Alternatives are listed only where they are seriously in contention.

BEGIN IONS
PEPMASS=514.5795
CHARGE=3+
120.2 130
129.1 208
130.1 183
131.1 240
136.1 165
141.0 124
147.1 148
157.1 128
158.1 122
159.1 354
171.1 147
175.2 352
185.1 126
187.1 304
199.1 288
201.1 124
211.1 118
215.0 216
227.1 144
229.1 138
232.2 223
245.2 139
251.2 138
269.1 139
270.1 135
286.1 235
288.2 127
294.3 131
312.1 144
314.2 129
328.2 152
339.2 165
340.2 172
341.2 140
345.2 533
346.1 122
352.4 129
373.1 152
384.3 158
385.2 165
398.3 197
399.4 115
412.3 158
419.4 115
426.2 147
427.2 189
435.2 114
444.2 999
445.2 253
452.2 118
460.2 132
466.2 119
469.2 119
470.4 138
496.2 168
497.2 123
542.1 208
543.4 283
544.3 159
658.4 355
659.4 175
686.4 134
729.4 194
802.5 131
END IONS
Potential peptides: {"SASTDLGT[+79.9663]ADVVLGR": "fairly high", "SAS[+79.9663]TDLGTADVVLGR": "very low", "SAST[+79.9663]DLGTADVVLGR": "very low"}
Same sequence; the site is what is uncertain.
Modified residues: phosphorylation on T8; Molecular formula: C60H105N18O27P; Theoretical neutral mass: 1540.7134 Da; Mass error: +2.1 ppm; Share of listed intensity explained: 35%; Bonds covered: 7 of 14; Species: Mus musculus; Neutral mass: 1540.717 Da
Identified fragments (top candidate):
- 175.2: y1
- 345.2: y3
- 444.2: y4
- 543.4: y5
- 658.4: y6
- 729.4: y7
- 159.1: b2
- 157.1: y1-H2O
- 328.2: y3-NH3
- 427.2: y4-NH3
- 131.1: a2
- 445.2: y4 isotope
- 659.4: y6 isotope

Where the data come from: organism=Mus musculus. Data acquired on Orbitrap Fusion Lumos. Fragment masses are of low resolution, good to about 0.5 m/z.